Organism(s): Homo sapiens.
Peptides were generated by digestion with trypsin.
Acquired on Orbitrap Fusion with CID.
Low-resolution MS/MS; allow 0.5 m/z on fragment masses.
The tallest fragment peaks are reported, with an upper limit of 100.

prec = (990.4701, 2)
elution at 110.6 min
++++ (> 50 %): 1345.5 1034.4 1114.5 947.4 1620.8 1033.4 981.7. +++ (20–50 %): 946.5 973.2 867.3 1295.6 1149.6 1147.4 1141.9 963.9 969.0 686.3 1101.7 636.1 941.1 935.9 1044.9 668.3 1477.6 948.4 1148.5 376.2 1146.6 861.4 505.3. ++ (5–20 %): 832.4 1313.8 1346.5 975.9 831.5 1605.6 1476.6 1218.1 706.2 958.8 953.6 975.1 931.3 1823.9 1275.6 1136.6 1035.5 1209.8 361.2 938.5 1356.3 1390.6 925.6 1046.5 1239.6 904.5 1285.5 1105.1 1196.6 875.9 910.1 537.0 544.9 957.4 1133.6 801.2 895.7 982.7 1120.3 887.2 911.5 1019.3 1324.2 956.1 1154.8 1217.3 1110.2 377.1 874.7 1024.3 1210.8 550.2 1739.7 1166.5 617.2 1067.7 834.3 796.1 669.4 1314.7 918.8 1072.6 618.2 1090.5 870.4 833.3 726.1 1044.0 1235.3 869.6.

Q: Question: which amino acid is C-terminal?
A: Lysine, written K.

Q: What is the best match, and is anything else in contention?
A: LQDFSDQLSDYYEK[TMT6plex]
Assignment confidence: almost certain, 99%

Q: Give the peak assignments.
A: {"y1": 376.2, "y2": 505.3, "y3": 668.3, "y3 13C": 669.4, "b6": 706.2, "y4": 831.5, "b7": 834.3, "y5": 946.5, "b8": 947.4, "b8 13C": 948.4, "prec-H2O++": 981.7, "y6": 1033.4, "b9": 1034.4, "b9 13C": 1035.5, "y7": 1146.6, "b10": 1149.6, "y10": 1476.6}

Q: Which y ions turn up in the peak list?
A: y1, y2, y3, y4, y5, y6, y7 and y10.

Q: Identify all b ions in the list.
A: b6, b7, b8, b9 and b10.

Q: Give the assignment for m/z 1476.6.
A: What appears at m/z 1476.6 is y10, namely the last 10 residues (SDQLSDYYEK), charge 1+.